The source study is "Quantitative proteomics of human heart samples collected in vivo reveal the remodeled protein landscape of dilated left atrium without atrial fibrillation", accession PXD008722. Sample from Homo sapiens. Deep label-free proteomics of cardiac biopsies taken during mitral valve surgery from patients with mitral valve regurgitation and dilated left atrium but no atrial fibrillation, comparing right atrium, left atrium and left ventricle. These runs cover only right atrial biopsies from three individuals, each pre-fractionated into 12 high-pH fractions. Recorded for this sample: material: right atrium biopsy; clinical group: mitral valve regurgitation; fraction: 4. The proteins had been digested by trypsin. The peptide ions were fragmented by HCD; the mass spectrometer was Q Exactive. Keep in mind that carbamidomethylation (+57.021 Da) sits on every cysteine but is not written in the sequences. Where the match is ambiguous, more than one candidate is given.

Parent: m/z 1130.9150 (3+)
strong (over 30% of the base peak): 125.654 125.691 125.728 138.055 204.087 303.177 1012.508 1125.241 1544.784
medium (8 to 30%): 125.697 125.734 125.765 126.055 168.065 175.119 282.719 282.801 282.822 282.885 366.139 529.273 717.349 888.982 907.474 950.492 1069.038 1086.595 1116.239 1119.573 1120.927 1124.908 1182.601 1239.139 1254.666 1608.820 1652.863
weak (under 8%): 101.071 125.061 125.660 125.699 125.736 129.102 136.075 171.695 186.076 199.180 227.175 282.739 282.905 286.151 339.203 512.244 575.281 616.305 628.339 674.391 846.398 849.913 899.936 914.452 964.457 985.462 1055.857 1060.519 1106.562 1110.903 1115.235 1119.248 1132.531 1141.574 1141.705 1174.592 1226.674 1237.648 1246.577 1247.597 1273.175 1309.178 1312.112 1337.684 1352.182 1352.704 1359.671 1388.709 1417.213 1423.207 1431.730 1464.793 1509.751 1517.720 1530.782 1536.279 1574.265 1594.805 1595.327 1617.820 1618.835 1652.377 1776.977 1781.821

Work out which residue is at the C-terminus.
R, arginine.

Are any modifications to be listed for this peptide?
None.

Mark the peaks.
imm Q = 101.071 | imm Y = 136.075 | y1 = 175.119 | a2 = 199.180 | b2 = 227.175 | y2-NH3 = 286.151 | y2 = 303.177 | internal PIQ = 339.203 | y4-NH3 = 512.244 | y4 = 529.273 | y9^2 = 575.281 | y5 = 616.305 | y6 = 717.349 | y7 = 846.398 | y15^2 = 899.936 | b8 = 914.452 | y8-NH3 = 985.462 | y26^3 = 1012.508 | y18-NH3^2 = 1060.519 | y18^2 = 1069.038 | p-H2O^3 = 1124.908 | p-NH3^3 = 1125.241 | y9-NH3 = 1132.531 | b10 = 1141.574 | y20^2 = 1182.601 | a11 = 1226.674 | b11-NH3 = 1237.648 | y21^2 = 1239.139 | y10-NH3 = 1246.577 | b11 = 1254.666 | b22^2 = 1273.175 | b23^2 = 1337.684 | y23-NH3^2 = 1352.182 | y11-NH3 = 1359.671 | b25-NH3^2 = 1423.207 | b25^2 = 1431.730 | b13 = 1464.793 | y26-NH3^2 = 1509.751 | y13-NH3 = 1517.720 | b27-NH3^2 = 1536.279 | b27^2 = 1544.784 | y27-NH3^2 = 1574.265 | b28^2 = 1608.820 | y15-NH3 = 1781.821

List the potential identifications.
{"LLEGEESRINLPIQTYSALNFRETSPEQR": "99%"}